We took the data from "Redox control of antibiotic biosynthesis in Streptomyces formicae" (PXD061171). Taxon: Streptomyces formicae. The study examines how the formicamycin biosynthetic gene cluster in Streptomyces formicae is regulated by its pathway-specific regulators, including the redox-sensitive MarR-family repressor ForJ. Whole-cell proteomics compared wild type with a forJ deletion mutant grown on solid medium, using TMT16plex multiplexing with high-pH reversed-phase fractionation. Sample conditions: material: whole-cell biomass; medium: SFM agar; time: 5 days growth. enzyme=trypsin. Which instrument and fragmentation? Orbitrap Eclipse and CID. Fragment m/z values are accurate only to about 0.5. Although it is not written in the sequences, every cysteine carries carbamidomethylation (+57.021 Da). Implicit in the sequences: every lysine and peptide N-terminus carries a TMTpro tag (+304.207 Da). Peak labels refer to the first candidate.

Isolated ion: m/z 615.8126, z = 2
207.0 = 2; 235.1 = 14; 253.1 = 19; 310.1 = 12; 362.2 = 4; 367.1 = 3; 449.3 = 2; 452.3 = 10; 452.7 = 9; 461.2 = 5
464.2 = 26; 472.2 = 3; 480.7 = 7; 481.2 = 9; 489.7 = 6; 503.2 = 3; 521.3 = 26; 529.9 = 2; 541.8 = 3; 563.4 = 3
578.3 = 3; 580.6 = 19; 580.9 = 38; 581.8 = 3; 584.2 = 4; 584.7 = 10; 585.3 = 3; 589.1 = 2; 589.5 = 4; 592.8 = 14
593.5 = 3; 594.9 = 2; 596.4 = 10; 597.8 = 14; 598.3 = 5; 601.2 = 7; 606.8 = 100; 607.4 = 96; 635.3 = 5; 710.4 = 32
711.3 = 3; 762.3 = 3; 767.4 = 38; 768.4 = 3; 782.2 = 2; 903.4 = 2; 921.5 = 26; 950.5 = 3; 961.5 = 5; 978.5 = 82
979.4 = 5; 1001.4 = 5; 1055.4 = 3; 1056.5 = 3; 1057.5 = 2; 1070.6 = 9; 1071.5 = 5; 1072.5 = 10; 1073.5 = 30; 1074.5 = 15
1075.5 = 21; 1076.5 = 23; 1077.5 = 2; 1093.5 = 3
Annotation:
- precursor-H2O++, 606.8
- b8, 978.5
- b5, 767.4
- b4, 710.4
- b7, 921.5
- y6, 521.3
- y5, 464.2
- b9, 1075.5
- y2, 253.1
- y2-H2O, 235.1
- y3, 310.1
- b3, 596.4
- b8-NH3, 961.5
- b8 M+1, 979.4
- y7, 635.3
- b1, 362.2
- a8, 950.5
- b5 M+1, 768.4
- y4, 367.1
- b4 M+1, 711.3
- b3-H2O, 578.3
- b2, 449.3
- b7-H2O, 903.4
Best match: GSFNGPGGPH 99%
PTMs: only the fixed ones
Molecular formula: C48[13C]7H80N14[15N]2O16
Monoisotopic mass: 1229.6114 Da
Error: -0.6 ppm
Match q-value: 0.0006